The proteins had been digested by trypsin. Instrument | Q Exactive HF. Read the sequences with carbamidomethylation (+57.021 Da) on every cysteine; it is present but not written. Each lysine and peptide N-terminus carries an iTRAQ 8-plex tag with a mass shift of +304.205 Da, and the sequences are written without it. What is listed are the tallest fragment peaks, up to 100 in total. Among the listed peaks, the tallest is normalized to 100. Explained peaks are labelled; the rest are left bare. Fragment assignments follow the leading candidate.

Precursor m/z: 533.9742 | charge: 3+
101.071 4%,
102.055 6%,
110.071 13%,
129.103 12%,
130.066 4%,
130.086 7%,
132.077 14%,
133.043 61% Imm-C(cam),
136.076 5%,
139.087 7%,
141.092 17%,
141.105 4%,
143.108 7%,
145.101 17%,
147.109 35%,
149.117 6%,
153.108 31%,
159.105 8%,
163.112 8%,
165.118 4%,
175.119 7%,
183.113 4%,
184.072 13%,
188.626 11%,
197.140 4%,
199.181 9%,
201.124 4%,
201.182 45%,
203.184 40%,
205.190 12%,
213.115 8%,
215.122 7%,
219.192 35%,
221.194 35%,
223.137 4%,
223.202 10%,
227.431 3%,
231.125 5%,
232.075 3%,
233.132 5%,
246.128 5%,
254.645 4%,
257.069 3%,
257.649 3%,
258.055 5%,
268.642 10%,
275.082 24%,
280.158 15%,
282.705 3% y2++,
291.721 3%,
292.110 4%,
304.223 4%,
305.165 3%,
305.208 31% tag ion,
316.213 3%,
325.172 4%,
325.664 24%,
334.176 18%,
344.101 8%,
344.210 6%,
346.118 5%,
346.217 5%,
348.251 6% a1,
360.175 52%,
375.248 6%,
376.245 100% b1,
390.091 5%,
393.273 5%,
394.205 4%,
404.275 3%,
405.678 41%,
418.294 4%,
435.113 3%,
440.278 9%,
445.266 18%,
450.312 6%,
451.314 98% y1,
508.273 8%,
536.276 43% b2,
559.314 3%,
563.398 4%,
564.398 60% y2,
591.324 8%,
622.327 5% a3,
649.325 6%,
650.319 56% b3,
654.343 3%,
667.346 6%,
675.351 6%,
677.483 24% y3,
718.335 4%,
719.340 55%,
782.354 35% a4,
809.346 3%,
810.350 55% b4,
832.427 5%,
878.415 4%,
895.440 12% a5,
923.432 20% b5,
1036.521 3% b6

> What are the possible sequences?
ACNCLLLK, 0.99

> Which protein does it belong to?
Beta-enolase (A0A8C2Y2U2), residues 420 to 427 (other genes whose proteins hold it: 8).

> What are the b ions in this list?
b1, b2, b3, b4, b5 and b6.

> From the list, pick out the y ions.
y1, y2 and y3.

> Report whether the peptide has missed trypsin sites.
Missed sites: 0.